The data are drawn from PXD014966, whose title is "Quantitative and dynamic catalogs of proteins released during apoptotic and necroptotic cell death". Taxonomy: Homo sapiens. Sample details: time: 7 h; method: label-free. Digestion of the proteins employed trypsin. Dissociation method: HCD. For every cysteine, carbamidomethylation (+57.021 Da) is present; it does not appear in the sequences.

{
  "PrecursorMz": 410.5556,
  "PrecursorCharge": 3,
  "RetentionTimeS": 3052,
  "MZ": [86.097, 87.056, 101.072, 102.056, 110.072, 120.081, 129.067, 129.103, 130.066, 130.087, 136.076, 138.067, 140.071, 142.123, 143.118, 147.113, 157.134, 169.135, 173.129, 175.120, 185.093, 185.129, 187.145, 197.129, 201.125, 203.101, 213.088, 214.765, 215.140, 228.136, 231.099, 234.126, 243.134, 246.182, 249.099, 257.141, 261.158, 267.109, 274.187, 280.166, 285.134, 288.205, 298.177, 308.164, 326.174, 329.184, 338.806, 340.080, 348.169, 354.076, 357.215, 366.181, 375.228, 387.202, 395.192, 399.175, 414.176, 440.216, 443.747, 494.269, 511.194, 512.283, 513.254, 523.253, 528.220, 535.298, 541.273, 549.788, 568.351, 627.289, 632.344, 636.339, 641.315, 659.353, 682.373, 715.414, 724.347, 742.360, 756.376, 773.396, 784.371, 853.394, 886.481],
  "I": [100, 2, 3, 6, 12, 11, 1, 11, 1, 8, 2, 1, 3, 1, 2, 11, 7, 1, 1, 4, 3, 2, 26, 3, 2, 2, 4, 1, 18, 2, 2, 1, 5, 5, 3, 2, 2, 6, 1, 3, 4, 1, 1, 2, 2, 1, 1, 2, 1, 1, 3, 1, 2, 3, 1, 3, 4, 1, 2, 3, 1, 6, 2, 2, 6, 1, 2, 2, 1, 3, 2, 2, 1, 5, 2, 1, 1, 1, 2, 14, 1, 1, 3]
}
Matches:
1) IETINFHEVK | 99%
Mods: none; Chemical formula: C56H88N14O17; Matched intensity: 71%; Bonds covered: 8 of 9; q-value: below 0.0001; From protein: Cleavage and polyadenylation specificity factor subunit 3 (CPSF3, Q9UKF6); Position in protein: 135-144; Measured neutral mass: 1228.645 Da
Assigned peaks: 86.097: immonium L/I | 87.056: immonium N | 102.056: immonium E | 110.072: immonium H | 120.081: immonium F | 129.103: y1-H2O | 130.087: y1-NH3 | 147.113: y1 | 203.101: int. ET-CO | 213.088: int. ET-H2O | 215.140: a2 | 228.136: int. IN | 231.099: int. ET | 243.134: b2 | 246.182: y2 | 249.099: int. HE-H2O | 257.141: int. FH-CO | 267.109: int. HE | 285.134: int. FH | 326.174: b3-H2O | 329.184: int. TIN | 348.169: int. HEV-H2O | 357.215: y3-H2O | 366.181: int. HEV | 375.228: y3 | 387.202: y6 2+ | 414.176: int. FHE | 443.747: y7 2+ | 494.269: y8 2+ | 512.283: y4 | 528.220: int. NFHE | 549.788: y9-H2O 2+ | 659.353: y5 | 756.376: y6-NH3 | 773.396: y6 | 886.481: y7